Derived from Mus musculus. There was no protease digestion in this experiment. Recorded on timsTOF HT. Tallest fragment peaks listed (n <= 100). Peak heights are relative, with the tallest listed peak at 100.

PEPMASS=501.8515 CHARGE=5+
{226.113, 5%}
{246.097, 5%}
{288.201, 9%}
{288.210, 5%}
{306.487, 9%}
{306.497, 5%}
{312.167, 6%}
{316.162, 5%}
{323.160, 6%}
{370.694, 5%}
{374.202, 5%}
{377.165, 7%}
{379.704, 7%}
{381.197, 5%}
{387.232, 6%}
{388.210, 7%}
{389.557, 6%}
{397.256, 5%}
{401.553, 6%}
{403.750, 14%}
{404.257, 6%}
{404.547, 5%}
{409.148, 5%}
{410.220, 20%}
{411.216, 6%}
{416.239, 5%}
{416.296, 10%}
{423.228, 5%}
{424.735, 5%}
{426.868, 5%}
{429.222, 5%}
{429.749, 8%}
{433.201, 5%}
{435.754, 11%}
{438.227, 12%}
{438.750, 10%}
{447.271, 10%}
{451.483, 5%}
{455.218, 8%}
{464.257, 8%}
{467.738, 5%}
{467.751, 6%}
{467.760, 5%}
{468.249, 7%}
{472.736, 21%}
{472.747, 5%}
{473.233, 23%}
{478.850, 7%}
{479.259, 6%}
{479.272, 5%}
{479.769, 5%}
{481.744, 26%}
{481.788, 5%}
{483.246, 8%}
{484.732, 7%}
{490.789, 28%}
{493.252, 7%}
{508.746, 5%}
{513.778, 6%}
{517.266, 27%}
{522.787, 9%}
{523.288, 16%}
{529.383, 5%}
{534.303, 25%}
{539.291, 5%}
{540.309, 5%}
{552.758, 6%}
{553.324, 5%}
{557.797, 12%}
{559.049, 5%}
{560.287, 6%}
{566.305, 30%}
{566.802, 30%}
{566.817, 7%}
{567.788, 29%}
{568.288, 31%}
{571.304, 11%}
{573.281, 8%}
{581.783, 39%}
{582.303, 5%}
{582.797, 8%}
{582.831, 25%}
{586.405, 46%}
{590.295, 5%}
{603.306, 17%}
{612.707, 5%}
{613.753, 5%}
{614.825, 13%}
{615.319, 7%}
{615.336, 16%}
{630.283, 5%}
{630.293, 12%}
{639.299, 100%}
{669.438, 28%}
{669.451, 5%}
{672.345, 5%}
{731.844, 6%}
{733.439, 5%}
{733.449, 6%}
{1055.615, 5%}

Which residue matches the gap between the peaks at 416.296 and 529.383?
The gap amounts to 113.087; the matching residue is leucine or isoleucine (L/I) at residue mass 113.084.

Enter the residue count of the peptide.
Residues: 22.

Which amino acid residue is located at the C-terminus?
Residue: arginine (R).

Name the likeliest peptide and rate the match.
ARERFSQSAEDPSSSHM[+15.9949]GIKIR
Chance of being right: 99%

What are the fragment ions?
y2	288.201
y3	416.296
y4	529.383
y5	586.405
y6	733.439
y7^2	435.754
y8^2	479.272
y9^2	522.787
y10^2	566.305
y11^2	614.825
y11^3	410.220
y12^2	672.345
b6^2	374.202
b7^2	438.227
b8^2	481.744
b9^2	517.266
b10^2	581.783
b11^2	639.299
y6-CH4SO	669.438
y8-CH4SO^2	447.271
y9-CH4SO^2	490.789
y9-H2O^2	513.778
y10-CH4SO^2	534.303
y10-NH3^2	557.797
y11-CH4SO^2	582.831
b7-H2O^2	429.222
b8-H2O^2	472.736
b8-NH3^2	473.233
b9-NH3^2	508.746
b10-NH3^2	573.281
b11-H2O^2	630.293
y10^2 isotope	566.802

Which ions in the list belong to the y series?
y2, y3, y4, y5, y6, y7, y8, y9, y10, y11 and y12.

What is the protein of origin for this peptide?
Seminal vesicle secretory protein 5 (Svs5, P30933), residues 22 to 43.

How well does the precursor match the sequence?
The error is +0.8 ppm relative to the theoretical m/z of 501.8511.